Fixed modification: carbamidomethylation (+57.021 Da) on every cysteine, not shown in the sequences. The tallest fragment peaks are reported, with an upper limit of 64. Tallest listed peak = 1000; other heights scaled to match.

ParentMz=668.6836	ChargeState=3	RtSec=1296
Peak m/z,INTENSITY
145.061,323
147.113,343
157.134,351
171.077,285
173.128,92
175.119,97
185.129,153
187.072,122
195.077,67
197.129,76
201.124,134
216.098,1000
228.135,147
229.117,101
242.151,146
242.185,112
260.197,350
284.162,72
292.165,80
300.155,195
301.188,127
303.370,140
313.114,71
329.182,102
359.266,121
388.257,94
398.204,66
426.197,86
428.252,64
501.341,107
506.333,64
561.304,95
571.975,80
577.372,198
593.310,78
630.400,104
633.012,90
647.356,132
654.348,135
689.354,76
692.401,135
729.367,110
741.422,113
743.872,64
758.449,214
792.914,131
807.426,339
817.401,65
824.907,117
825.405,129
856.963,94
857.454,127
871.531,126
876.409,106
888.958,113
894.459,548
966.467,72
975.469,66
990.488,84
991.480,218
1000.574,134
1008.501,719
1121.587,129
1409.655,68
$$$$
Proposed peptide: [+43.0058]-ALKDEEKM[+15.9949]ELQEIQLK
Est. probability: 0.60
Runners-up: ALKDEEK[+43.0058]M[+15.9949]ELQEIQLK (0.20); ALK[+43.0058]DEEKM[+15.9949]ELQEIQLK (0.05)
The site of the modification is ambiguous.
Protein: Tropomyosin alpha-3 chain (TPM3, P06753)
Residues: 135-150
Protein's organism: Homo sapiens
Precursor neutral mass: 2003.029 Da
Explained peaks for the first candidate:
147.113  y1
228.135  b2
242.185  y2-H2O
260.197  y2
388.257  y3
501.341  y4
647.356  parent-CH4SO+++
741.422  y6-NH3
758.449  y6
792.914  y13-CH4SO++
824.907  y13++
825.405  y13++ isotope
856.963  y14-CH4SO++
871.531  y7
888.958  y14++
1000.574  y8

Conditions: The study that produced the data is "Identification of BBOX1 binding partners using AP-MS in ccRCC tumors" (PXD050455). Species sampled: Homo sapiens. Tumor lysates were ultracentrifuged and about 60 mg protein was immunoprecipitated with HA-agarose. Eluates in 8M urea were TCA-precipitated, reduced, alkylated, trypsin-digested and C18-desalted. Technical duplicates were run on Easy nLC 1200 with Q Exactive HF. Experimental condition: material: cell-derived xenograft tumor; extract: HA-agarose immunoprecipitate, tryptic digest. Proteolysis was carried out with trypsin. The measurements used Q Exactive HF as the mass spectrometer and HCD for fragmentation.